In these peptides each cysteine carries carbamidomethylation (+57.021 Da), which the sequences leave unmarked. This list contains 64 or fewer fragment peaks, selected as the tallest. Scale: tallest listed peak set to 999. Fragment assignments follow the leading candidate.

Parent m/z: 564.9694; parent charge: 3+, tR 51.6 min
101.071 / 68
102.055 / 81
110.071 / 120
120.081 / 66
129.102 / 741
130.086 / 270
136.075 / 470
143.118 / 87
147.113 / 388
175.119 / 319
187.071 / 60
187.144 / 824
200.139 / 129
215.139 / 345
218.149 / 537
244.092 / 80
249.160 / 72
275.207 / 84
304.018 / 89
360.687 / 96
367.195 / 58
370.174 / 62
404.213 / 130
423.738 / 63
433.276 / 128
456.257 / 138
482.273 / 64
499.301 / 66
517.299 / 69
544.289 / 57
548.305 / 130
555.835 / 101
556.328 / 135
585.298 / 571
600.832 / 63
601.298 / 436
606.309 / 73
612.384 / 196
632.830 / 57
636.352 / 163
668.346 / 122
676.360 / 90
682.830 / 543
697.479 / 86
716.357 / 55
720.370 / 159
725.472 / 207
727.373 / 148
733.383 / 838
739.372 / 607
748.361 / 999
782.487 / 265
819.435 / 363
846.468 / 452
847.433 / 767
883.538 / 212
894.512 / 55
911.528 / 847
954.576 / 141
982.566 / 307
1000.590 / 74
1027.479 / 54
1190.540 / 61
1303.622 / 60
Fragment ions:
mz,ion
147.11,y1 +K
275.21,y2 +K
433.28,y4 +SA
548.31,y5 +D
676.36,y6 +Q
733.38,y7 +G
367.20,y7^2
846.47,y8 +I
423.74,y8^2
456.26,b4
585.30,b5 +E
748.36,b6 +Y
847.43,b7 +V
129.10,y1-18
130.09,y1-17
716.36,y7-17
720.37,a6
819.44,a7
101.07,immonium Q
102.06,immonium E
136.08,immonium Y
Suggested sequence: ARLDEYVIGQDSAKK [0.99]
Elemental formula: C73H121N21O25 | Theoretical neutral mass: 1691.8842 Da | Matched intensity: 45% | Cleavages seen: 10 of 14 | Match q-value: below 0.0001 | Precursor neutral mass: 1691.886 Da
Likely also present: RLQTLLGEAK, charge 2, m/z 564.84; its peaks: y2 218.15, y4 404.21, b4 499.30, y5 517.30, b5 612.38, b7 782.49, b8 911.53, b9 982.57

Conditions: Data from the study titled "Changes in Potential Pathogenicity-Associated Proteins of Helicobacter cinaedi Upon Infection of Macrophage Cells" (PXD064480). Sampled organism(s): Helicobacter cinaedi CCUG 18818 = ATCC BAA-847. Sample conditions: strain: ATCC BAA-847. The protease used was trypsin. Spectra from Q Exactive HF.